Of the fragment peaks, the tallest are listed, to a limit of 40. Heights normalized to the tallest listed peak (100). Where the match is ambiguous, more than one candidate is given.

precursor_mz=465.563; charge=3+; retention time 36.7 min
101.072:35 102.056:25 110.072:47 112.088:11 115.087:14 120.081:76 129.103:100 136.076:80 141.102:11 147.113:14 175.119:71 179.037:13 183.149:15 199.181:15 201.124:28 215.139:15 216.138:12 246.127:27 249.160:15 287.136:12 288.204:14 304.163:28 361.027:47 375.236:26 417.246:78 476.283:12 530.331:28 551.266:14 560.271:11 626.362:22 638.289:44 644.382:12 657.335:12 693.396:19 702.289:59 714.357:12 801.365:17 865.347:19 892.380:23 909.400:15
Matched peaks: 175.119 -> y1, 304.163 -> y2, 417.246 -> y3, 530.331 -> y4, 693.396 -> y5, 702.289 -> b6, 865.347 -> b7, 287.136 -> y2-NH3, 638.289 -> b6-CH4SO, 102.056 -> imm(E), 112.088 -> imm(R-NH3), 136.076 -> imm(Y)
Proposed peptides:
1. M(+15.99)REPGDYLIER (0.99)
Modified residues: oxidation on M1
Cleavages seen: 5 of 10
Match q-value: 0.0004

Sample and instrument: Enzyme: trypsin. Fragment spectra were generated by HCD and measured on Q Exactive HF.